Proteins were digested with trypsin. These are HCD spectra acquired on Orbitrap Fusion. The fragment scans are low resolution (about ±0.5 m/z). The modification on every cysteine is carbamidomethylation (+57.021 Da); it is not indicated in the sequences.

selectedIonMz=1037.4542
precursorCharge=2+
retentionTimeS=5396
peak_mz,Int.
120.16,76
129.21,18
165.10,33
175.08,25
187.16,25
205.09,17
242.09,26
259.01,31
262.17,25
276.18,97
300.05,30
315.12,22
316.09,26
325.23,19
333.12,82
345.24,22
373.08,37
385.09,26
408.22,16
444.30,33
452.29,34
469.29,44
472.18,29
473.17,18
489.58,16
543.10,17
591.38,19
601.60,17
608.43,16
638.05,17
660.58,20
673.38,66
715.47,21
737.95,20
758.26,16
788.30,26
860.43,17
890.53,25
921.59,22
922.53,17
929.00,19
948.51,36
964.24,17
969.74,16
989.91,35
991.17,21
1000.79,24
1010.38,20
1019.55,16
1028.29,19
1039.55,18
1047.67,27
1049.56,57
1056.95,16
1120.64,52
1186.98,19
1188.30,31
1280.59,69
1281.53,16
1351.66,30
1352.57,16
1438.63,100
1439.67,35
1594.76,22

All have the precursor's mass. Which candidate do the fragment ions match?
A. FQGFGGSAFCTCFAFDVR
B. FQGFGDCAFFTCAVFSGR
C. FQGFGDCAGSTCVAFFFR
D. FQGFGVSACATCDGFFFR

Option D: FQGFGVSACATCDGFFFR. The counts of b and y ions that match are 5 for A, 6 for B, 7 for C and 14 for D.

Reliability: confident
Annotated peaks:
  175.08 y1
  259.01 b2-NH3
  276.18 b2
  315.12 b3-H2O
  316.09 b3-NH3
  333.12 b3
  452.29 a4 or y3-NH3
  469.29 y3
  608.43 a6
  673.38 y5
  788.30 y6
  948.51 y7
  964.24 y17 2+
  1049.56 y8
  1120.64 y9
  1280.59 y10
  1281.53 y10 13C
  1351.66 y11
  1352.57 y11 13C
  1438.63 y12
  1439.67 y12 13C
  1594.76 y14